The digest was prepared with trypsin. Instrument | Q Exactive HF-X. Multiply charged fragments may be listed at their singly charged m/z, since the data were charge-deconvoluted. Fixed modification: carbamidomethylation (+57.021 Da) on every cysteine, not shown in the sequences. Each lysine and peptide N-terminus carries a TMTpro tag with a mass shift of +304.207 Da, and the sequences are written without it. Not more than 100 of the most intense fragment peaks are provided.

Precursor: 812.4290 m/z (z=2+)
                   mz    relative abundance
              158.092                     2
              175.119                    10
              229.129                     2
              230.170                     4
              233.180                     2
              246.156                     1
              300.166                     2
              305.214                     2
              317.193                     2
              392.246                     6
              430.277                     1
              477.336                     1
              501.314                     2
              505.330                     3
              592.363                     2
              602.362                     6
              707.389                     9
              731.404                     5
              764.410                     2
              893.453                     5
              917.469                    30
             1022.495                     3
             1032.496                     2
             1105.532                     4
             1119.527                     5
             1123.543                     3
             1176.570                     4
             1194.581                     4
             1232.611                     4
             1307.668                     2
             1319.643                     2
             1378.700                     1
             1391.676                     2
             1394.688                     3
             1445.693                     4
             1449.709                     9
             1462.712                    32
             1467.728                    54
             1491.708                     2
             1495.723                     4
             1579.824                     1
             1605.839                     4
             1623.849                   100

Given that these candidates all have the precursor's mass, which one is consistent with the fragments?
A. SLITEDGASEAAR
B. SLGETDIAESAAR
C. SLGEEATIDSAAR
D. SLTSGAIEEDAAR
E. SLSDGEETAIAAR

E

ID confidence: firm, 99%
Peak assignments: [(158.092, "y1-NH3+"), (175.119, "y1+"), (229.129, "y2-NH3+"), (246.156, "y2+"), (300.166, "y3-NH3+"), (305.214, "whole tag"), (317.193, "y3+"), (392.246, "b1+"), (430.277, "y4+"), (477.336, "a2+"), (501.314, "y5+"), (505.330, "b2+"), (592.363, "b3+"), (602.362, "y6+"), (707.389, "b4+"), (731.404, "y7+"), (764.410, "b5+"), (893.453, "b6+"), (917.469, "y9+"), (1022.495, "b7+"), (1032.496, "y10+"), (1105.532, "b8-H2O+"), (1119.527, "y11+"), (1123.543, "b8+"), (1176.570, "b9-H2O+"), (1194.581, "b9+"), (1232.611, "y12+"), (1307.668, "b10+"), (1378.700, "b11+"), (1623.849, "parent+")]